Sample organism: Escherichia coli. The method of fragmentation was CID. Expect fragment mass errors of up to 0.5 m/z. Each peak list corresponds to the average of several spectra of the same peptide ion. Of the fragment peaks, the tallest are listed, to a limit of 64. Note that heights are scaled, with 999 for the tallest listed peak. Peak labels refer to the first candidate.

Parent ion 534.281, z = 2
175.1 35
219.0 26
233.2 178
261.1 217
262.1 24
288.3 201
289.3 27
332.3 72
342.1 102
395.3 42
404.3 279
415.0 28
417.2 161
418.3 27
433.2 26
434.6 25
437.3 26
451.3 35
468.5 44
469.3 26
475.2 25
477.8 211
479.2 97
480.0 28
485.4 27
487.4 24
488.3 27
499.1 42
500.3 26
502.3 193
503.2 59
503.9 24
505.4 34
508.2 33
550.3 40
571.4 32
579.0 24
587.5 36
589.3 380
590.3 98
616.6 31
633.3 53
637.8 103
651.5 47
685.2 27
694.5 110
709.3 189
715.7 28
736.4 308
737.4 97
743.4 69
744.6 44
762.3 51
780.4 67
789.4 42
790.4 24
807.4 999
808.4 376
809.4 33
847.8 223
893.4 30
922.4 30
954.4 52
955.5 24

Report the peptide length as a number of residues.
9 residues long.

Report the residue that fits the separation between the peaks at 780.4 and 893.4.
With a residue mass of 113.1, leucine or isoleucine (L/I) matches the gap of 113.0.

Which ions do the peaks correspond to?
175.1 → y1+
233.2 → a2+
261.1 → b2+
288.3 → y2+
332.3 → b3+
404.3 → y7++
417.2 → y3+
418.3 → y3+ isotope
477.8 → y8++
479.2 → b4+
550.3 → b5+
571.4 → y5-H2O+
589.3 → y5+
590.3 → y5+ isotope
633.3 → b6-H2O+
736.4 → y6+
737.4 → y6+ isotope
762.3 → b7-H2O+
780.4 → b7+
789.4 → y7-H2O+
807.4 → y7+
808.4 → y7+ isotope
893.4 → b8+
954.4 → y8+
955.5 → y8+ isotope

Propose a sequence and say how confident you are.
* LFAM[Oxidation]ATELR: 0.99

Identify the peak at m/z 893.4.
The signal at m/z 893.4 is annotated b8+: the first 8 residues (LFAMATEL), charge 1+.

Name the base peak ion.
The ion y7+ gives the peak at m/z 807.4; it corresponds to the last 7 residues (AMATELR), charge 1+.